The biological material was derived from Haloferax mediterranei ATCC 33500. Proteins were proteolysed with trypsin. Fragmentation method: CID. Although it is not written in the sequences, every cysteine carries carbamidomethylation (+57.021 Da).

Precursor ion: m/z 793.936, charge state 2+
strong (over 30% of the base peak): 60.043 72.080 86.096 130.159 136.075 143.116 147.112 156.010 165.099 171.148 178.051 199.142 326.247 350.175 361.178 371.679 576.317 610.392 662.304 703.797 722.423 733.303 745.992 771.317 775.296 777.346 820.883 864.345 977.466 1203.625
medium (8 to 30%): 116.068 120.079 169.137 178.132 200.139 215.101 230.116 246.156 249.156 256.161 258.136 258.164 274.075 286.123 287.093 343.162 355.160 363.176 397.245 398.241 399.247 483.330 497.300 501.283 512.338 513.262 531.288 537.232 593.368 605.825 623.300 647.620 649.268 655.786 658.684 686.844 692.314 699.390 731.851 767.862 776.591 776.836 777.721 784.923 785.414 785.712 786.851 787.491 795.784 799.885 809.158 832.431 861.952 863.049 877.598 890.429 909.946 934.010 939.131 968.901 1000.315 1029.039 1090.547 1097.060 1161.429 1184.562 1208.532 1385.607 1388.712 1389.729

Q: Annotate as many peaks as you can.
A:
mz,ion
246.156,y2 +AR
361.178,y3 +D
531.288,y5 +GL
777.346,y7 +MD
890.429,y8 +L
977.466,y9 +S
1090.547,y10 +L
1203.625,y11 +L
1388.712,y13 +GQ
199.142,b2 +VV
256.161,b3 +G
497.300,b5 +QL
610.392,b6 +L
343.162,y3-H2O
513.262,y5-H2O
593.368,b6-NH3
171.148,a2
784.923,parent-H2O 2+
785.414,parent-NH3 2+
60.043,Imm-S
72.080,Imm-V
86.096,Imm-L/I

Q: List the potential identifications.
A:
#1 VVGQLLSLMDGLDAR (0.99)

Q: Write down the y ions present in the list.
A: y2, y3, y5, y7, y8, y9, y10, y11 and y13.